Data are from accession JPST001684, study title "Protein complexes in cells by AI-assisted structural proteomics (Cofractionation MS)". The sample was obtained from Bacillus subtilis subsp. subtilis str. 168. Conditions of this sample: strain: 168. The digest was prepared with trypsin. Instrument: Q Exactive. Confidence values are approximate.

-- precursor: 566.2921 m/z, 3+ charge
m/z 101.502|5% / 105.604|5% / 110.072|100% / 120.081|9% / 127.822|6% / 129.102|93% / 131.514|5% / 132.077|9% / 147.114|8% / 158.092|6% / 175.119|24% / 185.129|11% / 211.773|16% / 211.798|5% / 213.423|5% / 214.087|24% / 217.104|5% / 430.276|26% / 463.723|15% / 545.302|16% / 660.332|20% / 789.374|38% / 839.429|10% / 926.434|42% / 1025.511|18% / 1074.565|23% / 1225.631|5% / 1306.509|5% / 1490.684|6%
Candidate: KTNQTVVHEDN[Deamidated]AAIR, confident
Molecular formula: C70H117N23O26
Precursor error: +0.3 ppm
Cleavages seen: 8 of 14
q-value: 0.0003
Source protein: Large ribosomal subunit protein uL30 (rpmD, P19947)
Protein's organism: Bacillus subtilis
Measured neutral mass: 1695.854 Da
Order not shown by the fragments: K1-Q4, T5-V6, A12-I14
Labelled peaks: 175.12 is y_1, 430.28 is y_4, 545.30 is y_5, 660.33 is y_6, 789.37 is y_7, 926.43 is y_8, 463.72 is y_8(2+), 1025.51 is y_9, 1225.63 is y_11, 158.09 is y_1-NH3, 185.13 is internal AI, 110.07 is immonium H